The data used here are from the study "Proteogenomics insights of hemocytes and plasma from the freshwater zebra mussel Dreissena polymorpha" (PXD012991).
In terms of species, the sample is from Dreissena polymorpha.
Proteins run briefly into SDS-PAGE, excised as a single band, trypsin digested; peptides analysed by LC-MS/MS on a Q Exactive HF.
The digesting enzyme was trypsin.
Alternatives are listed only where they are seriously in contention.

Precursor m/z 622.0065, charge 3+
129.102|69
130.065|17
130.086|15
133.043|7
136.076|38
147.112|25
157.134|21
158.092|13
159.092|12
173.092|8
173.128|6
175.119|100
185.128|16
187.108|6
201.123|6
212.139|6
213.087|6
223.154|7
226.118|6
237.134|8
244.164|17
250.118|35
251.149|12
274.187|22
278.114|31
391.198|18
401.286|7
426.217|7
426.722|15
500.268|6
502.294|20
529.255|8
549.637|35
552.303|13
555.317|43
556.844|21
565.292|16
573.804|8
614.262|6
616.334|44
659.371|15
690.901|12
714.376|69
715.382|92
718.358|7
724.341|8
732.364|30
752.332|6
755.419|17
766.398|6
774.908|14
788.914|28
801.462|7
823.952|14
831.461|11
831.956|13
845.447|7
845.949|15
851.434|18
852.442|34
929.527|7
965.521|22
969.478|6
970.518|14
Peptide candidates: {"AEHERELALREELIR": "fairly confident"}
Modified residues: none
Monoisotopic mass: 1862.9963 Da
Mass error: +0.8 ppm
Bonds covered: 5 of 14
Precursor neutral mass: 1862.998 Da
Order not fixed by the main ion series: A1-E6, L7-R10
Annotated peaks: y1 at 175.119, y3 at 401.286, y5 at 659.371, y9 2+ at 556.844, b6 at 752.332, b12 2+ at 732.364, b13 2+ at 788.914, b14 2+ at 845.447, y1-NH3 at 158.092, y11-NH3 2+ at 690.901, y12-NH3 2+ at 755.419, y13-NH3 2+ at 823.952, a2 at 173.092, a6 at 724.341, prec-NH3 3+ at 616.334